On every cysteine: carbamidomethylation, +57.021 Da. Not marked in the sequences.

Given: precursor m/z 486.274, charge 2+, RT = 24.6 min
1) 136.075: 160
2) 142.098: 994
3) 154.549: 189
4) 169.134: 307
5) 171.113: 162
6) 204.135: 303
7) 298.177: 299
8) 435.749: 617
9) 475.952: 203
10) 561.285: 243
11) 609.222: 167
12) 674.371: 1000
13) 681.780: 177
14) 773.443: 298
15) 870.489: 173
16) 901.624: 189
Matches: {"TPVLEIDGK": "firm"}
PTMs: none; Theoretical neutral mass: 970.5335 Da; Share of listed intensity explained: 56%; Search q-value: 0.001; Order not shown by the fragments: E5-D7, G8-K9
Annotated peaks:
  674.37 y(6)
  435.75 y(8) 2+
  204.14 y(2)
  298.18 b(3)
  773.44 y(7)
  561.29 y(5)
  870.49 y(8)
  171.11 a(2)

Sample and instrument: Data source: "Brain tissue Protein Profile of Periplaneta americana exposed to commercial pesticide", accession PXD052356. Sample organism: Periplaneta americana. Brain lysate in urea/thiourea buffer, TCEP/DTT reduction, trypsin digestion, desalting; EASY-nLC 1200 with PepMap C18 50 cm column, 60 min gradient; Q Exactive Plus Orbitrap, m/z 350-2000. Experimental condition: material: brain tissue; treatment: commercial pesticide (Laxman Rekha). Proteolysis was carried out with trypsin. Fragmentation used: HCD.